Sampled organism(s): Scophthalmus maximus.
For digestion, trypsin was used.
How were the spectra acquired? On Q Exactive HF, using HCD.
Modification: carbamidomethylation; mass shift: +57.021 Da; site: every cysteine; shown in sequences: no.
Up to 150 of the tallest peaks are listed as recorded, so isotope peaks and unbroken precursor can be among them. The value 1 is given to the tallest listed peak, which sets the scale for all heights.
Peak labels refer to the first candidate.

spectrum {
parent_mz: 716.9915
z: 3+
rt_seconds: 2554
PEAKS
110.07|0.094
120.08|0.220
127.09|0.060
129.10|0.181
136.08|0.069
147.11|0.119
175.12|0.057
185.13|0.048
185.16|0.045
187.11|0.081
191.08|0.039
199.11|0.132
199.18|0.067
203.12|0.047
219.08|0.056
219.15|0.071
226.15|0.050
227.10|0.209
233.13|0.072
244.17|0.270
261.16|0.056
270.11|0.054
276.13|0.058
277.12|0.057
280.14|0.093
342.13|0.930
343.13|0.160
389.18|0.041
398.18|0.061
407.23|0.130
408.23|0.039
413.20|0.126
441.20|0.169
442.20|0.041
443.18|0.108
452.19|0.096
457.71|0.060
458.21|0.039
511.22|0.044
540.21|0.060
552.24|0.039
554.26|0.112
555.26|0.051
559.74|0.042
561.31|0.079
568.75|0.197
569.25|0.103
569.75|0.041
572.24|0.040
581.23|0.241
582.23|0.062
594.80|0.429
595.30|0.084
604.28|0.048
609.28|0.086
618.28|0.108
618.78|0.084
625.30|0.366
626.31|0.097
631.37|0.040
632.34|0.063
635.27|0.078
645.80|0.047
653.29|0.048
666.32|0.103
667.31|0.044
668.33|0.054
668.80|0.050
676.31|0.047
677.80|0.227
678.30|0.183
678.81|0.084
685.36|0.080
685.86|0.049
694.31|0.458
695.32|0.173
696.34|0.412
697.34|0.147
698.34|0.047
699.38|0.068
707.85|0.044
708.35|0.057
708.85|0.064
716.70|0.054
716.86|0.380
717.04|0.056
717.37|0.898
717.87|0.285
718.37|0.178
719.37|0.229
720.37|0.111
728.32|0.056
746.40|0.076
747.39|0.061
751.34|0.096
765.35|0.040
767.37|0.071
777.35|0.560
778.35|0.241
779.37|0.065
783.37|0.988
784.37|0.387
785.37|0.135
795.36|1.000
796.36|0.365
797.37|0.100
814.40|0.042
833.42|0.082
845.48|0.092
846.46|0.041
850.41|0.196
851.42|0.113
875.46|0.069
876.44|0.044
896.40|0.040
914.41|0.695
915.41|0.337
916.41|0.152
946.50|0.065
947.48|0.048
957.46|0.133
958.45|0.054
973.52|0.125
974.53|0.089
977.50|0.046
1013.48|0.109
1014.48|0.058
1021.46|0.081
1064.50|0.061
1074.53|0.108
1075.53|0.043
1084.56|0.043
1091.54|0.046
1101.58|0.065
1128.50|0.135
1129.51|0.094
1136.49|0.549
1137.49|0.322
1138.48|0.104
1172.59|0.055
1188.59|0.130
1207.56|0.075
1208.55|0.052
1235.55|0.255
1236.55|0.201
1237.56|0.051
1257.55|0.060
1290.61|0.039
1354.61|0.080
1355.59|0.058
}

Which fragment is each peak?
b8+ 795.36, y7+ 783.37, int. PED 342.13, y8+ 914.41, b8-H2O+ 777.35, b11+ 1136.49, b7+ 694.31, y6+ 696.34, y7+ iso1 784.37, y5+ 625.30, b8+ iso1 796.36, y8+ iso1 915.41, b11+ iso1 1137.49, y2+ 244.17, b12+ 1235.55, b8-H2O+ iso1 778.35, b6+ 581.23, y7-CH4SO+ 719.37, y12++ 677.80, int. PE 227.10, b12+ iso1 1236.55, b11++ 568.75, y8-CH4SO+ 850.41, y12++ iso1 678.30, y1-H2O+ 129.10, b7+ iso1 695.32, int. PEDV 441.20, int. PED iso1 343.13, y8+ iso2 916.41, y6+ iso1 697.34, y10+ 1128.50, y7+ iso2 785.37, int. TP 199.11, y3+ 407.23, y1+ 147.11, y8-CH4SO+ iso1 851.42, y4+ 554.26, y7-CH4SO+ iso1 720.37, y9+ 1013.48, b12++ 618.28, int. TPED 443.18, b11+ iso2 1138.48, b11++ iso1 569.25, a7+ 666.32, b8+ iso2 797.37, y5+ iso1 626.31, b5+ 452.19, y10+ iso1 1129.51, imm. H 110.07, b3+ 280.14, b12-H2O++ 609.28, b12++ iso1 618.78, y12++ iso2 678.81, b10+ 1021.46, y12+ 1354.61, a12+ 1207.56, a8+ 767.37, imm. Y 136.08, y6-CH4SO+ 632.34, b6+ iso1 582.23, y10-CH4SO+ 1064.50, b8++ 398.18, y11+ 1257.55, y8++ 457.71, y9+ iso1 1014.48, int. MS 219.08, y13++ 728.32, b12+ iso2 1237.56, y4+ iso1 555.26, y12-H2O++ 668.80, y2-H2O+ 226.15, y12-CH4SO++ 645.80, y6+ iso2 698.34, b7-H2O+ 676.31, b11-H2O++ 559.74, b11++ iso2 569.75, b8-H2O++ 389.18, int. PEDV iso1 442.20, int. PEDVM 572.24, y8-H2O+ 896.40, y7-H2O+ 765.35, y12-CH4SO+ 1290.61, int. MS-CO 191.08, y3+ iso1 408.23, y8++ iso1 458.21

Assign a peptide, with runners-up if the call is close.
{"AAHGDEITPEDVMSAAM[+15.9949]YPK": "99%"}

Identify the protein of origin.
Pyruvate carboxylase (SMAX5B_012936, A0A2U9BAD5), residues 550 to 569; it is shared, with other genes numbering 2.

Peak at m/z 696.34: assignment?
The peak at m/z 696.34 belongs to y6+, i.e. the last 6 residues (AAMYPK), charge 1+.

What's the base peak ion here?
m/z 795.36 is b8+: the first 8 residues (AAHGDEIT), charge 1+.